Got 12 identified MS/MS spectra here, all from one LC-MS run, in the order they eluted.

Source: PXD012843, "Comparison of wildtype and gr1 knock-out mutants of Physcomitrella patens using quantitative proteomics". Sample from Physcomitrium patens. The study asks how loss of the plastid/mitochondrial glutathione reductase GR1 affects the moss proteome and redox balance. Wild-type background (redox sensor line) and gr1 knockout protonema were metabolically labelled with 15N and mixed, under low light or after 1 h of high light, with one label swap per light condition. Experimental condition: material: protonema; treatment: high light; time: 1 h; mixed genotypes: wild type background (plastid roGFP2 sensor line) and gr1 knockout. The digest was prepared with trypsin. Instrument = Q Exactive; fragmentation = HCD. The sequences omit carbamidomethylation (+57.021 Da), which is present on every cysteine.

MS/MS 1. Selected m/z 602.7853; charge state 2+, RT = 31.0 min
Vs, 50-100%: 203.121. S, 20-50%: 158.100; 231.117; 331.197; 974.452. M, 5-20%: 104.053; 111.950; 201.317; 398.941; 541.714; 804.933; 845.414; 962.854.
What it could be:
#1 MVEGNSGQAPSK	highly likely, 90%
Modifications: none
Matched intensity: 66%
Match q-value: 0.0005
Precursor neutral mass: 1203.556 Da
Matched peaks: 104.053 = M immonium, 203.121 = a_2, 231.117 = b_2, 331.197 = y_3, 845.414 = y_9, 974.452 = y_10

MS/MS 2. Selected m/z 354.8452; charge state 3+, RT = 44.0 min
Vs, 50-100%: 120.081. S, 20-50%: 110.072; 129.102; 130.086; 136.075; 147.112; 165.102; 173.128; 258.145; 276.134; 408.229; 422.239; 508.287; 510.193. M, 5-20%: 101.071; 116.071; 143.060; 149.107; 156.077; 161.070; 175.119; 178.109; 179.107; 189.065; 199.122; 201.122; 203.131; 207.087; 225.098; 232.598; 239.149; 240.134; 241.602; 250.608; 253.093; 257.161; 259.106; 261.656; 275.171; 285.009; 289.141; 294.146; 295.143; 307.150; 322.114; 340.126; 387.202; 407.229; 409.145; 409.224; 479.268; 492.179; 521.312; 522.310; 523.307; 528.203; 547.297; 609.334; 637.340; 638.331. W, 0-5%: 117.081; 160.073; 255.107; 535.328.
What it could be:
#1 SDHSTLFQK	almost certain, 99%
Modifications: none
Matched intensity: 42%
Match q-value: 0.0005
Precursor neutral mass: 1061.514 Da
Matched peaks: 101.071 = Q immonium, 110.072 = H immonium, 120.081 = F immonium, 129.102 = y_1-H2O, 130.086 = y_1-NH3, 147.112 = y_1, 257.161 = y_2-H2O, 258.145 = y_2-NH3, 275.171 = y_2, 322.114 = b_3-H2O, 340.126 = b_3, 409.145 = b_4-H2O, 422.239 = y_3, 510.193 = b_5-H2O, 528.203 = b_5, 535.328 = y_4

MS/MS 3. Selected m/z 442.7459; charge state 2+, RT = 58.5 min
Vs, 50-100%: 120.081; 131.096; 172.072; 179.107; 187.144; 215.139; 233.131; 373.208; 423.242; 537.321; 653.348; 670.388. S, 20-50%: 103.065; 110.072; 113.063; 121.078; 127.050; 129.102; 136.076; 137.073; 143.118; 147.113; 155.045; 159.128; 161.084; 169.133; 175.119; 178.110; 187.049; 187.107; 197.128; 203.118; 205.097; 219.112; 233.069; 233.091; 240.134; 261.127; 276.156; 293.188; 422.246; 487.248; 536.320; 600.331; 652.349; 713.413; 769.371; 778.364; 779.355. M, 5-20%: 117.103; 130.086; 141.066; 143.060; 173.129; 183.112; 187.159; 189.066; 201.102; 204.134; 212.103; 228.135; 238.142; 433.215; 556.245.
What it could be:
#1 GNILNPEK	almost certain, 99%
Modifications: none
Matched intensity: 19%
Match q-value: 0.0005
Precursor neutral mass: 883.477 Da
Matched peaks: 129.102 = y_1-H2O, 130.086 = y_1-NH3, 147.113 = y_1, 155.045 = b_2-NH3, 172.072 = b_2, 276.156 = y_2, 373.208 = y_3, 487.248 = y_4, 600.331 = y_5, 713.413 = y_6

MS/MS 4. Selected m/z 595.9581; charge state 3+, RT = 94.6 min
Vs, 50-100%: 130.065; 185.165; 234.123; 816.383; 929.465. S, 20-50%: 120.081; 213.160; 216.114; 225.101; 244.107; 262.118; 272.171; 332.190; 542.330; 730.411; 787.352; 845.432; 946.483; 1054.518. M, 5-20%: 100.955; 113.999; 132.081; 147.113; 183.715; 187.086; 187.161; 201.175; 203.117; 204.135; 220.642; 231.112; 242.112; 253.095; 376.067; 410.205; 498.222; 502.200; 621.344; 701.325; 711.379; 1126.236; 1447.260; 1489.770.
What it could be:
#1 LVATSMEEVDSKYEGK	highly likely, 90%
Modifications: none
Matched intensity: 22%
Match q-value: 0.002
Precursor neutral mass: 1784.852 Da
Matched peaks: 147.113 = y_1, 185.165 = a_2, 204.135 = y_2, 213.160 = b_2, 701.325 = y_12²⁺, 711.379 = y_6, 787.352 = y_14²⁺, 1054.518 = y_9

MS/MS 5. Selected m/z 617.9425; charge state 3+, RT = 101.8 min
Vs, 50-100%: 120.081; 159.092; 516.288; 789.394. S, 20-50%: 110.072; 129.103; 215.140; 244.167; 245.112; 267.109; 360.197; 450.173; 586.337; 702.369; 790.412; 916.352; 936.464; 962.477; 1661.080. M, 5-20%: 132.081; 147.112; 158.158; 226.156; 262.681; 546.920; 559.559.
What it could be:
#1 HETADM[+15.9949]NTFSWGVANR	highly likely, 90%
Modifications: oxidation on M6
Matched intensity: 59%
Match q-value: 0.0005
Precursor neutral mass: 1850.806 Da
Matched peaks: 110.072 = H immonium, 120.081 = F immonium, 159.092 = W immonium, 267.109 = b_2, 360.197 = y_3, 516.288 = y_5, 702.369 = y_6, 789.394 = y_7, 916.352 = b_8, 936.464 = y_8

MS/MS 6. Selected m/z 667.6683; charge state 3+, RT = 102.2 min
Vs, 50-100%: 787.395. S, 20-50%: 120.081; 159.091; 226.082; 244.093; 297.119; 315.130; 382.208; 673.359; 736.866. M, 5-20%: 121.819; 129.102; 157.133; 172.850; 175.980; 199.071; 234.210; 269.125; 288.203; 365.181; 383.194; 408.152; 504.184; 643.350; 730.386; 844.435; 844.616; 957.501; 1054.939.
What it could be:
#1 ENAITSDEALNLSERPNK	highly likely, 90%
Modifications: none
Matched intensity: 51%
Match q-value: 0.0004
Precursor neutral mass: 1999.983 Da
Matched peaks: 129.102 = y_1-H2O, 226.082 = b_2-H2O, 244.093 = b_2, 297.119 = b_3-H2O, 315.130 = b_3, 643.350 = y_5, 730.386 = y_6, 736.866 = y_13²⁺, 787.395 = y_14²⁺, 957.501 = y_8

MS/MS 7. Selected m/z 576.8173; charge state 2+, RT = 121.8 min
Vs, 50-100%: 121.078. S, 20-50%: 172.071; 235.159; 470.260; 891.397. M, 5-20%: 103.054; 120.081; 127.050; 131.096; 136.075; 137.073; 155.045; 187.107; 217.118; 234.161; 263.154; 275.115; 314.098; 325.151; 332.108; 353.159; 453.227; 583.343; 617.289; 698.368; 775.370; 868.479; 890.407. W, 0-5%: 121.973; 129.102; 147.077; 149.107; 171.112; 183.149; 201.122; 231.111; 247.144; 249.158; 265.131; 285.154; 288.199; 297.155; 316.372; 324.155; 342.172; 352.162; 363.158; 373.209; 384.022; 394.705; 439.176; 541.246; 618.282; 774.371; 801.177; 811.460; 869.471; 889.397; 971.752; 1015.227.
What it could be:
#1 GNLGIDLPPEK	almost certain, 99%
Modifications: none
Matched intensity: 25%
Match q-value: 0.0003
Precursor neutral mass: 1151.620 Da
Matched peaks: 129.102 = y_1-H2O, 155.045 = b_2-NH3, 172.071 = b_2, 285.154 = b_3, 324.155 = internal PPE, 325.151 = b_4-NH3, 342.172 = b_4, 373.209 = y_3, 453.227 = y_4-NH3, 470.260 = y_4, 583.343 = y_5, 698.368 = y_6, 811.460 = y_7, 868.479 = y_8

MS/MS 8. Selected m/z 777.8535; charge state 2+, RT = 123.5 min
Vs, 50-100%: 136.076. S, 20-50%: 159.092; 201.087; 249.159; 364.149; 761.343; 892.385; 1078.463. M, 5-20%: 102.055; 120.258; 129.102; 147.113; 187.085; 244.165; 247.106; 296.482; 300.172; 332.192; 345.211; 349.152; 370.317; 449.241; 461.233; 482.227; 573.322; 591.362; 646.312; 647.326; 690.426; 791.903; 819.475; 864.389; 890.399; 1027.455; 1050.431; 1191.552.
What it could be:
#1 AEYIWMDGQEGQK	almost certain, 99%
Modifications: none
Matched intensity: 67%
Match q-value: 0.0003
Precursor neutral mass: 1553.692 Da
Matched peaks: 102.055 = E immonium, 129.102 = y_1-H2O, 136.076 = Y immonium, 147.113 = y_1, 159.092 = W immonium, 201.087 = b_2, 300.172 = internal IW, 332.192 = y_3, 364.149 = b_3, 461.233 = y_4, 646.312 = y_6, 761.343 = y_7, 892.385 = y_8, 1078.463 = y_9, 1191.552 = y_10
Probable second peptide in the scan: ILNHLVENQNEYCMEVTPK (3+), giving 244.165 = y_2, 345.211 = y_3, 573.322 = y_5, 591.362 = b_5, 690.426 = b_6, 819.475 = b_7, 1027.455 = y_8

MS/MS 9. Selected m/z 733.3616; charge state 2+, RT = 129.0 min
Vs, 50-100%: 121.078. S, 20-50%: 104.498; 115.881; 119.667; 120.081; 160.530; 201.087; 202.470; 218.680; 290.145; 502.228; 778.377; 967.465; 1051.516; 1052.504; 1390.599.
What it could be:
#1 AETISSVLYPDDR	highly likely, 90%
Modifications: none
Matched intensity: 31%
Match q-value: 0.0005
Precursor neutral mass: 1464.709 Da
Matched peaks: 201.087 = b_2, 290.145 = y_2, 502.228 = y_4, 778.377 = y_6, 1051.516 = y_9

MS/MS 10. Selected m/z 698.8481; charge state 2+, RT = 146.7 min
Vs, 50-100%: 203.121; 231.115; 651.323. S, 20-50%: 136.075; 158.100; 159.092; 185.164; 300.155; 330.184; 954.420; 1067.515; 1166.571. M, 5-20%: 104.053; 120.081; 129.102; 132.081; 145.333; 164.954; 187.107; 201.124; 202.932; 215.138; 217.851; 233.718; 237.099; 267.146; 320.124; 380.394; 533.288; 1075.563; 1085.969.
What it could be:
#1 MVVISTDPFMEK	highly likely, 90%
Modifications: none
Matched intensity: 59%
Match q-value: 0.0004
Precursor neutral mass: 1395.682 Da
Matched peaks: 104.053 = M immonium, 120.081 = F immonium, 129.102 = y_1-H2O, 201.124 = internal IS, 203.121 = a_2, 231.115 = b_2, 330.184 = b_3, 651.323 = y_5, 954.420 = y_8, 1067.515 = y_9, 1166.571 = y_10

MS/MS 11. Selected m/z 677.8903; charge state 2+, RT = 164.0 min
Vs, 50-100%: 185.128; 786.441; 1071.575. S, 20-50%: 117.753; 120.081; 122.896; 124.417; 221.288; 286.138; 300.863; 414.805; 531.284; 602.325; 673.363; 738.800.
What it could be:
#1 LAVDGILAAVGAER	highly likely, 90%
Modifications: none
Matched intensity: 58%
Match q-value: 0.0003
Precursor neutral mass: 1353.766 Da
Matched peaks: 185.128 = b_2, 286.138 = internal AVD, 531.284 = y_5, 602.325 = y_6, 673.363 = y_7, 786.441 = y_8, 1071.575 = y_11

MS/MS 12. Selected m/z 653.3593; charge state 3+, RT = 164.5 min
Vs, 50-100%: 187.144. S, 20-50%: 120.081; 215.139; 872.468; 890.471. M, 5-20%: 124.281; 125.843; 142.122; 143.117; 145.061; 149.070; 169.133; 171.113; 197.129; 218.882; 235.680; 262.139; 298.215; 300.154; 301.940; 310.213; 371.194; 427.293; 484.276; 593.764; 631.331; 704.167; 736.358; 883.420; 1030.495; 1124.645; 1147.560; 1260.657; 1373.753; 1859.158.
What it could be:
#1 TLGELALLEQPFIRDDK	highly likely, 90%
Modifications: none
Matched intensity: 65%
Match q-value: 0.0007
Precursor neutral mass: 1957.056 Da
Matched peaks: 120.081 = F immonium, 143.117 = internal LG-CO, 171.113 = internal LG, 187.144 = a_2, 197.129 = b_2-H2O, 215.139 = b_2, 262.139 = y_2, 298.215 = internal LAL, 300.154 = internal LGE, 371.194 = internal LEQ, 484.276 = internal LLEQ, 872.468 = y_15²⁺, 890.471 = y_7, 1260.657 = y_10, 1373.753 = y_11